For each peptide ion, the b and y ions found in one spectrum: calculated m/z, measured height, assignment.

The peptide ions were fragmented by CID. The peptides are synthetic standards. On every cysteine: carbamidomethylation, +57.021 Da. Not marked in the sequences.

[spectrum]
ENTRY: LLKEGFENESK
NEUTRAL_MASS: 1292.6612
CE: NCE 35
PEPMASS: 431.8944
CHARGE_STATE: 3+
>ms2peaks
147.113 : 1% y1, 178.139 : 1% b3 2+, 182.097 : 1% y3 2+, 227.175 : 14% b2, 234.145 : 13% y2, 239.119 : 1% y4 2+, 271.171 : 1% b5 2+, 303.640 : 1% y5 2+, 344.705 : 4% b6 2+, 355.270 : 1% b3,
363.187 : 1% y3, 377.174 : 2% y6 2+, 405.685 : 1% y7 2+, 409.226 : 6% b7 2+, 466.248 : 1% b8 2+, 470.206 : 1% y8 2+, 477.230 : 12% y4, 484.313 : 1% b4, 530.769 : 9% b9 2+, 534.254 : 100% y9 2+,
541.334 : 1% b5, 574.285 : 1% b10 2+, 590.796 : 56% y10 2+, 606.273 : 8% y5, 688.403 : 2% b6, 753.341 : 1% y6, 810.363 : 1% y7, 817.445 : 1% b7, 931.488 : 1% b8, 939.405 : 3% y8,
1060.531 : 1% b9

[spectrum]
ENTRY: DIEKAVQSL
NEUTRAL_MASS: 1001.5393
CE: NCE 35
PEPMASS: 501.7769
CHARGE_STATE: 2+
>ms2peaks
219.134 : 46% y2, 229.118 : 30% b2, 279.150 : 1% b5 2+, 323.200 : 1% y6 2+, 328.684 : 2% b6 2+, 347.193 : 42% y3, 358.161 : 11% b3, 387.721 : 5% y7 2+, 392.714 : 4% b7 2+, 436.230 : 27% b8 2+,
444.263 : 5% y8 2+, 446.261 : 13% y4, 486.256 : 10% b4, 517.298 : 10% y5, 557.293 : 13% b5, 645.393 : 16% y6, 656.361 : 71% b6, 774.436 : 78% y7, 784.420 : 100% b7, 871.452 : 28% b8,
887.520 : 1% y8

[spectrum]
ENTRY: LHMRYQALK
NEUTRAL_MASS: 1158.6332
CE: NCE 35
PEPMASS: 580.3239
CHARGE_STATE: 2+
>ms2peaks
230.150 : 1% y4 2+, 251.150 : 28% b2, 260.197 : 11% y2, 311.682 : 1% y5 2+, 331.234 : 12% y3, 351.181 : 2% b5 2+, 382.191 : 7% b3, 415.211 : 15% b6 2+, 450.729 : 100% b7 2+, 455.252 : 5% y7 2+,
459.293 : 13% y4, 507.271 : 67% b8 2+, 523.782 : 45% y8 2+, 538.292 : 16% b4, 622.356 : 7% y5, 701.355 : 8% b5, 778.457 : 11% y6, 829.414 : 22% b6, 900.451 : 45% b7, 909.497 : 43% y7,
1013.535 : 83% b8, 1046.556 : 2% y8

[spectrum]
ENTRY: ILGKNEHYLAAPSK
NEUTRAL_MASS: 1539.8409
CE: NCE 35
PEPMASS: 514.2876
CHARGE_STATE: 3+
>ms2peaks
147.113 : 1% y1, 166.102 : 1% y3 2+, 227.175 : 7% b2, 234.145 : 1% y2, 237.140 : 1% y5 2+, 284.197 : 1% b3, 293.682 : 1% y6 2+, 328.192 : 1% b6 2+, 331.198 : 4% y3, 375.213 : 1% y7 2+,
396.722 : 7% b7 2+, 402.235 : 3% y4, 412.292 : 1% b4, 443.743 : 2% y8 2+, 473.272 : 8% y5, 478.253 : 10% b8 2+, 508.264 : 8% y9 2+, 526.335 : 1% b5, 534.795 : 2% b9 2+, 565.285 : 3% y10 2+,
570.314 : 2% b10 2+, 586.356 : 12% y6, 605.833 : 4% b11 2+, 629.333 : 1% y11 2+, 654.359 : 1% b12 2+, 655.377 : 1% b6, 657.844 : 100% y12 2+, 697.875 : 4% b13 2+, 714.386 : 23% y13 2+, 749.419 : 8% y7,
792.436 : 2% b7, 886.478 : 1% y8, 955.500 : 1% b8, 1015.521 : 1% y9, 1068.584 : 1% b9, 1129.564 : 1% y10, 1139.621 : 1% b10, 1210.658 : 1% b11